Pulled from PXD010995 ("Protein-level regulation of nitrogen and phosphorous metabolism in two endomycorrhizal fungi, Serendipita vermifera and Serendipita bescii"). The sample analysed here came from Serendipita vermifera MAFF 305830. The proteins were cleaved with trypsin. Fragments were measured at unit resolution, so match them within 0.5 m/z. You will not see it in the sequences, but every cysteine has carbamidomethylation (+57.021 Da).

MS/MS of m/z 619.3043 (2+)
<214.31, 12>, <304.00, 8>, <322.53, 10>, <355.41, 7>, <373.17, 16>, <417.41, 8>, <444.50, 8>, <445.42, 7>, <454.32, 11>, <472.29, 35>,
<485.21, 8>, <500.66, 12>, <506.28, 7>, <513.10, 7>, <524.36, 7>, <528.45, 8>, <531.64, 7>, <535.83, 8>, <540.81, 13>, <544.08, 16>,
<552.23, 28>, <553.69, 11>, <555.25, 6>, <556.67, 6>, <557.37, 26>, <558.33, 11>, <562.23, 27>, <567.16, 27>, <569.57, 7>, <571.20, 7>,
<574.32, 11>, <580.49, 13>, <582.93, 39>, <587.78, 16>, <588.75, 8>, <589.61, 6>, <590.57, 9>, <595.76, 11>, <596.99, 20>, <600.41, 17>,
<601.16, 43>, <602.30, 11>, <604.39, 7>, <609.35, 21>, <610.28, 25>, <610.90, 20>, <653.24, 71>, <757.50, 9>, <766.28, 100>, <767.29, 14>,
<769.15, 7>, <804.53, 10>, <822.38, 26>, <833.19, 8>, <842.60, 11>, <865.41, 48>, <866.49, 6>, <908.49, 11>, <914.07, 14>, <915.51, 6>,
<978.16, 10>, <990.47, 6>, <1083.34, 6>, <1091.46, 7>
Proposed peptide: DGSLVITM(ox)EEK [near certain]
Modified residues: oxidation on M8; Molecular formula: C51H88N12O21S; Error: +2.6 ppm; Matched intensity: 35%; Bond coverage: 5 of 10; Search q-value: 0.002; Protein match: Glycoside hydrolase family 16 protein (M408DRAFT_75317, A0A0C2WEJ9); Protein's organism: Serendipita vermifera; Neutral mass: 1236.594 Da; Residues whose order the peaks leave open: D1-L4, M8-E10
Assignments:
373.17: b_4
472.29: b_5
524.36: y_9-H2O++
552.23: y_4
610.28: prec-H2O++
653.24: y_5
766.28: y_6
767.29: y_6 isotope
865.41: y_7
866.49: y_7 isotope
1091.46: b_10